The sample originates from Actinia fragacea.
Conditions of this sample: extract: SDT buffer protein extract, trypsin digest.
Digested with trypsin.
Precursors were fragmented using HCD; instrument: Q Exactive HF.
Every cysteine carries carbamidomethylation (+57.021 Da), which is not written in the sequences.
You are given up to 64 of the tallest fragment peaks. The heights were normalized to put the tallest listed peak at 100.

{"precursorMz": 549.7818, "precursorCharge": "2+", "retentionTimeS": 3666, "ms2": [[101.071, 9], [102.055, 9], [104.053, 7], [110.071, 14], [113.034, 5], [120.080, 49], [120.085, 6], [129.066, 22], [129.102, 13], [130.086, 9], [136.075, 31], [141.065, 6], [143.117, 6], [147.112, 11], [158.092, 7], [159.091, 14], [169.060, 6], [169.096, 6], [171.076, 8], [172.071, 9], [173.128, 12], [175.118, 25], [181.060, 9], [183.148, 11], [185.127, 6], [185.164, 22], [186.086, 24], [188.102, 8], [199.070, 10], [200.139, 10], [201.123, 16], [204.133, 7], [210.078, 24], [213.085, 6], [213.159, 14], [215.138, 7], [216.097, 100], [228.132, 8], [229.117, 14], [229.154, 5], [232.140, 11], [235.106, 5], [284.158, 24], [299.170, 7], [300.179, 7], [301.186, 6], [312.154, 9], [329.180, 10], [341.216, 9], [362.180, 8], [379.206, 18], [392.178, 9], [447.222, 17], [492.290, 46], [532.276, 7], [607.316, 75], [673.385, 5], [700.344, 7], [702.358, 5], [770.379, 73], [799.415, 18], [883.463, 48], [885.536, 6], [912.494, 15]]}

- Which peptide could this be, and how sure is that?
  TNLYDLFGR
Reliability: near certain

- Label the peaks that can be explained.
  F immonium = 120.080, Y immonium = 136.075, y1-NH3 = 158.092, y1 = 175.118, a2 = 188.102, b2-NH3 = 199.070, internal NL-CO = 200.139, internal DL-CO = 201.123, b2 = 216.097, internal NL = 228.132, internal DL = 229.117, y2 = 232.140, a3 = 301.186, b3-NH3 = 312.154, b3 = 329.180, y3-NH3 = 362.180, y3 = 379.206, internal LYD = 392.178, y4 = 492.290, y5 = 607.316, y6 = 770.379, y7 = 883.463

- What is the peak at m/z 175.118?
  The m/z 175.118 peak is y1, meaning the last residue (R), charge 1+.

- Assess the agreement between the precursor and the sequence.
  Since the calculated m/z is 549.7826, the error works out to -1.4 ppm.

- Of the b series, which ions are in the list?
  b2 and b3.